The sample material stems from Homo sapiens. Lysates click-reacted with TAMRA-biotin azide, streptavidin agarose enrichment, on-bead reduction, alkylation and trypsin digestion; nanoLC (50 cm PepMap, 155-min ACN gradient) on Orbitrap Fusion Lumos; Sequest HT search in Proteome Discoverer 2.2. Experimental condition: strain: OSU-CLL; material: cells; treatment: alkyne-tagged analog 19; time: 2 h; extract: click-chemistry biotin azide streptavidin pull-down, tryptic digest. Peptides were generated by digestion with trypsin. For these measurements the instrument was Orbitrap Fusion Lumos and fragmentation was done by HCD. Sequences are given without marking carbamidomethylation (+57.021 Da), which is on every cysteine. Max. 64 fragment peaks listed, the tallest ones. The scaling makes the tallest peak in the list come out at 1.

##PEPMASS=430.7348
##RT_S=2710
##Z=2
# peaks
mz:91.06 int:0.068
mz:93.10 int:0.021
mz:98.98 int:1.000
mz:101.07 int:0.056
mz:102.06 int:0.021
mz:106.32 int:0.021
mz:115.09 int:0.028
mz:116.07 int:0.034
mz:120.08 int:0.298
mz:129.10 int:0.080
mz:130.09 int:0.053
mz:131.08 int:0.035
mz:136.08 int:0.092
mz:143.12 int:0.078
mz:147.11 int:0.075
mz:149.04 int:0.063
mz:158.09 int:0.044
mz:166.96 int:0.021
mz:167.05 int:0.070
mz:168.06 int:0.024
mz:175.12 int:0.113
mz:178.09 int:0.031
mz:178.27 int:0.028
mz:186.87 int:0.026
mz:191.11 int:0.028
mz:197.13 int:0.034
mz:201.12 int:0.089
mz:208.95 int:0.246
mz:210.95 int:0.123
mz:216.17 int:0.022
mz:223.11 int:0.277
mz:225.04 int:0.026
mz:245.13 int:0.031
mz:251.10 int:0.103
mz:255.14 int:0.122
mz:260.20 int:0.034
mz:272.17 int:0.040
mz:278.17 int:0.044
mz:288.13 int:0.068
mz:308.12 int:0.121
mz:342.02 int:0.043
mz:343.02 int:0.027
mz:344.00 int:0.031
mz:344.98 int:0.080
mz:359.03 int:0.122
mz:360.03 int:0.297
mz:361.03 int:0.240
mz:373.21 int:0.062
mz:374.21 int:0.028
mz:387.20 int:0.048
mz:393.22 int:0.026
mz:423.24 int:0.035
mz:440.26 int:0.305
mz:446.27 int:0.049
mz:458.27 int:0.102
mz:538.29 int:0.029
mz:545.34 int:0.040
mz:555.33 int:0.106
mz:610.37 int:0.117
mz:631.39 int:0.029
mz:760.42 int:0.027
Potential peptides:
  SYGIPAPR	0.98
PTMs: none; Protein's organism: Homo sapiens; Measured neutral mass: 859.455 Da
Peak assignments: 136.08 is Imm-Y, 158.09 is y1-NH3, 175.12 is y1, 223.11 is a2, 251.10 is b2, 255.14 is y2-NH3, 272.17 is y2, 308.12 is b3, 423.24 is y4-NH3, 440.26 is y4, 610.37 is y6